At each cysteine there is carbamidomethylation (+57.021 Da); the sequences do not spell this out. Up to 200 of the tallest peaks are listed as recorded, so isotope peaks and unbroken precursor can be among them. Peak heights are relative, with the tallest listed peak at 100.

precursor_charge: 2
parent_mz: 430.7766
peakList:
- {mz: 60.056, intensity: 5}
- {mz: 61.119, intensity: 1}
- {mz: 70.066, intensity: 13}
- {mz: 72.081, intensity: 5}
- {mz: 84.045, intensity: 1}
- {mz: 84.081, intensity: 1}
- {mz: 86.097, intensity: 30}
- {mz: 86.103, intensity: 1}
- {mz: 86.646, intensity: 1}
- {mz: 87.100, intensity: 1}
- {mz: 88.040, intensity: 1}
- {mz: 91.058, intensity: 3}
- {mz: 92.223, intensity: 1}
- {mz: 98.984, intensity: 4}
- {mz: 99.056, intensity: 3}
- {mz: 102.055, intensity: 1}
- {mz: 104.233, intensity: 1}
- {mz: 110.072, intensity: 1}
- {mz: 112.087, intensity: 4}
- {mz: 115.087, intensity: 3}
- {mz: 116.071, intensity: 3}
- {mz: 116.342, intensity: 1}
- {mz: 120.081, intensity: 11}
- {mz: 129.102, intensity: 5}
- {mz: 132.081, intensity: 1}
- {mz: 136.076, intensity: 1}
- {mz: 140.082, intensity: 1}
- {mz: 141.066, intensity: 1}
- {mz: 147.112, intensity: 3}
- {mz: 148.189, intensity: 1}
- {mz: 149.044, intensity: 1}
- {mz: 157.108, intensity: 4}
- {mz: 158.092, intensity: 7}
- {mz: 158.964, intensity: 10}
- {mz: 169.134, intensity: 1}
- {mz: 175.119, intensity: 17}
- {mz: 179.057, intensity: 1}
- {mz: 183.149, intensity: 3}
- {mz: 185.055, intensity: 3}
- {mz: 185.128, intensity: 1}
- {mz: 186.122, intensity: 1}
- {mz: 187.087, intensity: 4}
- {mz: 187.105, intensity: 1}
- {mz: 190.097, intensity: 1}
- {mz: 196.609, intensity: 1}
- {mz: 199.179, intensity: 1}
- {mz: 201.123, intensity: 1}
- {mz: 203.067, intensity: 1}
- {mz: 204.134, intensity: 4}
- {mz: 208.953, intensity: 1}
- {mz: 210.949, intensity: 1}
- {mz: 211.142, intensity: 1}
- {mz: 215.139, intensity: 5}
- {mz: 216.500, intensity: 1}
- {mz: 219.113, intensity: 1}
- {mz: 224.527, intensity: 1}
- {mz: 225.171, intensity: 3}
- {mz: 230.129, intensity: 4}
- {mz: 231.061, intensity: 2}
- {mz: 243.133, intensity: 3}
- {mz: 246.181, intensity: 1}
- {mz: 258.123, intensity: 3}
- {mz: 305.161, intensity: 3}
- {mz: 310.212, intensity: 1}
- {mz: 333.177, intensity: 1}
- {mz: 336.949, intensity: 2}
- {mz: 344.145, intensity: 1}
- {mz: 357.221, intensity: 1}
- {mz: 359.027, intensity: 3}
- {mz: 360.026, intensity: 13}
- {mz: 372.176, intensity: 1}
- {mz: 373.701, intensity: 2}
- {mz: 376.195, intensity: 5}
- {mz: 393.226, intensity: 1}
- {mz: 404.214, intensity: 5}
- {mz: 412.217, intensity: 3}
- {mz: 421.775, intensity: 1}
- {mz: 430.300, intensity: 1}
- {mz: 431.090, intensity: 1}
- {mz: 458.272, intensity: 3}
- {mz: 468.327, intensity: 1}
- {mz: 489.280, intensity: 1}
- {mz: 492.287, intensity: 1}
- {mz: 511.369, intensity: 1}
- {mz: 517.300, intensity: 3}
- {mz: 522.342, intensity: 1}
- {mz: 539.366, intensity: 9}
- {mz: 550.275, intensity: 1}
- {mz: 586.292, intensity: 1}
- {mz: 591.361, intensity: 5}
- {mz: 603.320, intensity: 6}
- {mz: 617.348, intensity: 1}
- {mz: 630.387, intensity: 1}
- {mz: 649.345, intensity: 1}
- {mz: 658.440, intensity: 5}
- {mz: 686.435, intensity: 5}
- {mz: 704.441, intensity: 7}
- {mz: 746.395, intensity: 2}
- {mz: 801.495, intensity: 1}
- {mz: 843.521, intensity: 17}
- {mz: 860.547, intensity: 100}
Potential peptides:
1) RLVVAFR [99%]
Elemental formula: C40H69N13O8 | Mass error: -0.6 ppm | Bonds covered: 5 of 6 | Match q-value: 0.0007 | Precursor neutral mass: 859.539 Da | Order not shown by the fragments: none
Labelled peaks: 860.547 [precursor]; 86.097 [imm L/I]; 175.119 [y1]; 120.081 [imm F]; 539.366 [b5]; 704.441 [y6]; 158.092 [y1-NH3]; 376.195 [y3-NH3]; 72.081 [imm V]; 686.435 [b6]; 658.440 [a6]; 591.361 [y5]; 157.108 [y1-H2O]; 112.087 [imm R-NH3]; 305.161 [y2-NH3]; 468.327 [b4]; 511.369 [a5]; 522.342 [b5-NH3]; 393.226 [y3]; 421.775 [precursor-H2O++]; 87.100 [imm L/I 13C]

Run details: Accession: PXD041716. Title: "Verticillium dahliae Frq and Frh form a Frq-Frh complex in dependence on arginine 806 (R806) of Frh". Source species: Verticillium dahliae JR2. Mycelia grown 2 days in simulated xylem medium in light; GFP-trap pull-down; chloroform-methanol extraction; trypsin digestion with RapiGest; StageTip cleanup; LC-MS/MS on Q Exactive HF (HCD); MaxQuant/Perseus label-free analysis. Enzyme used for proteolysis: trypsin. Spectra from Q Exactive HF. Peaks come from MaxQuant's processed lists, in which most multiply charged fragments are given as 1+.